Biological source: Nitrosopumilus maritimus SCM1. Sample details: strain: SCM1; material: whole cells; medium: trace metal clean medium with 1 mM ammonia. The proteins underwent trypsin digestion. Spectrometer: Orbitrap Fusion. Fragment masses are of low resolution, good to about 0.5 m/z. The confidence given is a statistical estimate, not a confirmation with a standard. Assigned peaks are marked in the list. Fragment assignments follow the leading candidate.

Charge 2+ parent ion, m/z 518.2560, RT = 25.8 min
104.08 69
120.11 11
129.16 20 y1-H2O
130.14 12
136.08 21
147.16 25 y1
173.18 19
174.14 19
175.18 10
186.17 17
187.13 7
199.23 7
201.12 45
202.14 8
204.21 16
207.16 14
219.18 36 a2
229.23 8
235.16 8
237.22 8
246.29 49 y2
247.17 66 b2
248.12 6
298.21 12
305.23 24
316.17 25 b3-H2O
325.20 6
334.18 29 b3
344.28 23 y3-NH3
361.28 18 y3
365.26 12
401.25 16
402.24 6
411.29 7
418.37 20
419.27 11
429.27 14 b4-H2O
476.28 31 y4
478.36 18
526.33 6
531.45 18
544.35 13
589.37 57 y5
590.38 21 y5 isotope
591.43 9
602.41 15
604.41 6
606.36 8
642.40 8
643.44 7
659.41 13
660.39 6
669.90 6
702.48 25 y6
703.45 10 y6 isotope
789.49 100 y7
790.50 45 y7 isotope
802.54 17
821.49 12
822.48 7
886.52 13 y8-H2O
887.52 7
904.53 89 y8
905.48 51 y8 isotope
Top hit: MDSLLDDVK - near certain, 99%
Modified residues: none; Formula: C43H74N10O17S; Precursor mass error: +2.0 ppm; Intensity explained: 56%; Bond coverage: 8 of 8; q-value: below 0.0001; Protein: Uncharacterized protein (Nmar_1522, A9A4W4); Protein positions: 1-9; Species: Nitrosopumilus maritimus; Observed mass: 1034.497 Da